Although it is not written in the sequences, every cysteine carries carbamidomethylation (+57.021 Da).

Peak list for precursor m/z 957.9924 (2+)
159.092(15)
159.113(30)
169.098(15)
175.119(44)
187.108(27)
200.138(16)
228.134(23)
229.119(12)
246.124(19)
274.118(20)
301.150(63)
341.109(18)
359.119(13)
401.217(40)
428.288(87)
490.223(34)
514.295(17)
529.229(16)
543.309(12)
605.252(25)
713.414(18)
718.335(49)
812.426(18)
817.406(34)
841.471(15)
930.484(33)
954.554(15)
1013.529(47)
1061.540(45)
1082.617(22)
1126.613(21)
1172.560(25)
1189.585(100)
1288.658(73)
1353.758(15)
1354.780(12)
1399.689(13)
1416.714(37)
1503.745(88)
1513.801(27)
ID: SWQCGTLQLDLVLPER (confidence 0.99)
Modified residues: only the fixed ones
Elemental formula: C84H135N23O26S
Calculated mass: 1913.9669 Da
Matched intensity: 21%
Bonds covered: 9 of 15
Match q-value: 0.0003
Species: Cupriavidus metallidurans
Ion assignments:
175.119  y1
401.217  y3
514.295  y4
841.471  y7
954.554  y8
1082.617  y9
1353.758  y12
1513.801  y13
274.118  b2
812.426  y14-H2O^2+
246.124  a2
159.092  imm. W

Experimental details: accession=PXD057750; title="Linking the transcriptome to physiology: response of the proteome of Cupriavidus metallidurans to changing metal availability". The specimen is from Cupriavidus metallidurans CH34. The sample: medium: Tris-buffered mineral salt medium with sodium gluconate. Enzyme: trypsin. Instrument: Orbitrap Exploris 480, HCD.